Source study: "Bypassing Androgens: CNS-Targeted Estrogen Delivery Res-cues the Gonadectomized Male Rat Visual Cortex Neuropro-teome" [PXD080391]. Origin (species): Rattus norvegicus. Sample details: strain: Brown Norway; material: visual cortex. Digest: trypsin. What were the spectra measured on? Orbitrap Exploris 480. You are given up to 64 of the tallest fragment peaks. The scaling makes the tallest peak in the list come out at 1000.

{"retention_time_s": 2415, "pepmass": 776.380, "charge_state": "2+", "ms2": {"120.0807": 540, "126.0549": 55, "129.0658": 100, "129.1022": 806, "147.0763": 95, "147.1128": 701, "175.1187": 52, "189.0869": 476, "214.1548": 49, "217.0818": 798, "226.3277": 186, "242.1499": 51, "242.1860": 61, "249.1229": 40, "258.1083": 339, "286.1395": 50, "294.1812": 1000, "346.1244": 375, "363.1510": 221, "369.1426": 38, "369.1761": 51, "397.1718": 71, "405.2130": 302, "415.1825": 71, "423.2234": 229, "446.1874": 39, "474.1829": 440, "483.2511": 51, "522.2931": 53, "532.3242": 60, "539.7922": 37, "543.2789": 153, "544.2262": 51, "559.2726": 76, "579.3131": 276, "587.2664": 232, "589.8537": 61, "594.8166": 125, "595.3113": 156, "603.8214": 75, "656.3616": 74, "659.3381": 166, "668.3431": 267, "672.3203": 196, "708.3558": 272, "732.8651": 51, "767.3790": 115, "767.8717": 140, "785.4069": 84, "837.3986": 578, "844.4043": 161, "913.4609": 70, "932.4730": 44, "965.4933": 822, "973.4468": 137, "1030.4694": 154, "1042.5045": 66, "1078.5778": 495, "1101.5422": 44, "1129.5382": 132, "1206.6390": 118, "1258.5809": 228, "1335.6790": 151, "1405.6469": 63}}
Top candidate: SEEQLKEEGVEFK
How sure: confident
PTMs: none
Measured neutral mass: 1550.745 Da
Marked peaks: {"294.1812": "y2", "965.4933": "y8", "129.1022": "y1-H2O", "217.0818": "b2", "147.1128": "y1", "837.3986": "y7", "120.0807": "imm F", "1078.5778": "y9", "189.0869": "a2", "474.1829": "b4", "346.1244": "b3", "258.1083": "EQ internal", "405.2130": "y3-H2O", "579.3131": "y5", "708.3558": "y6", "668.3431": "y11^2+", "587.2664": "b5", "423.2234": "y3", "1258.5809": "b11", "659.3381": "y11-H2O^2+", "844.4043": "b7", "595.3113": "y10-NH3^2+", "1030.4694": "b9", "1335.6790": "y11", "767.8717": "parent-NH3^2+", "973.4468": "b8", "1129.5382": "b10", "594.8166": "y10-H2O^2+", "1206.6390": "y10", "767.3790": "parent-H2O^2+", "559.2726": "a5", "603.8214": "y10^2+", "415.1825": "EEGV internal", "1405.6469": "b12", "242.1860": "LK internal", "522.2931": "y4", "242.1499": "QL internal", "483.2511": "y8^2+", "732.8651": "y12^2+", "286.1395": "EGV internal", "214.1548": "QL-CO internal", "1101.5422": "a10", "446.1874": "a4", "539.7922": "y9^2+"}